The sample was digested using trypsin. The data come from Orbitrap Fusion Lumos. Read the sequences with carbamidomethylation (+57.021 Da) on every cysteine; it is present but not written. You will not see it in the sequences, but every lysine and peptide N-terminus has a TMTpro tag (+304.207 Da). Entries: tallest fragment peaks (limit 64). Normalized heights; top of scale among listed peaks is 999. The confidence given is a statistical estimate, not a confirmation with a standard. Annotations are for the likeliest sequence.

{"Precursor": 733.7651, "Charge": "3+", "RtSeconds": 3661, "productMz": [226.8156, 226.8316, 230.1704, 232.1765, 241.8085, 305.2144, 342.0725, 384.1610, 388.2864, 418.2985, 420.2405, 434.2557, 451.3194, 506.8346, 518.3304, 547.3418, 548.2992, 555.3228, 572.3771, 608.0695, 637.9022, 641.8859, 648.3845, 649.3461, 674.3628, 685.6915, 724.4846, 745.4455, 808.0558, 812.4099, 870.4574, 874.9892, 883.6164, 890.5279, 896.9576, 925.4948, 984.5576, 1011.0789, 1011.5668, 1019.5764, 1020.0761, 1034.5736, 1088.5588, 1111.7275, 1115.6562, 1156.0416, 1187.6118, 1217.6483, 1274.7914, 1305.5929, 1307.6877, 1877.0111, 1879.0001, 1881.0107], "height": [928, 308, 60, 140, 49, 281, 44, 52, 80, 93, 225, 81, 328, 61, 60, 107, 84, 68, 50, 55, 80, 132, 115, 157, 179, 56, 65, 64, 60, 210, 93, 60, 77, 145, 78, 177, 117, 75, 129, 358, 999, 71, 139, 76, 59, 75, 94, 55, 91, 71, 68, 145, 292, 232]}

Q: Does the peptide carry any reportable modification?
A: None.

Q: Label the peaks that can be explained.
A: y1 +K (451.3194), y2 +K (883.6164), y3²⁺ +E (506.8346), y4 +V (1111.7275), y5 +Y (1274.7914), y5²⁺ (637.9022), y9²⁺ (890.5279), b1 +D (420.2405), b2 +Q (548.2992), b3 +T (649.3461), b4 +Y (812.4099), b5 +L (925.4948), b6 +Y (1088.5588), b9²⁺ +VEK (874.9892), tag ion (305.2144)

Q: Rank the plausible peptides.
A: DQTYLYVEKK (very strong)

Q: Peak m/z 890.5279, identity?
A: m/z 890.5279, ion y9²⁺, the last 9 residues (QTYLYVEKK), charge 2+.

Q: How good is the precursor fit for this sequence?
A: The error is -1.5 ppm relative to the theoretical m/z of 733.7662.

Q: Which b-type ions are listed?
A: b1, b2, b3, b4, b5, b6 and b9.

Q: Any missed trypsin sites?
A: 1, C-terminal to K9.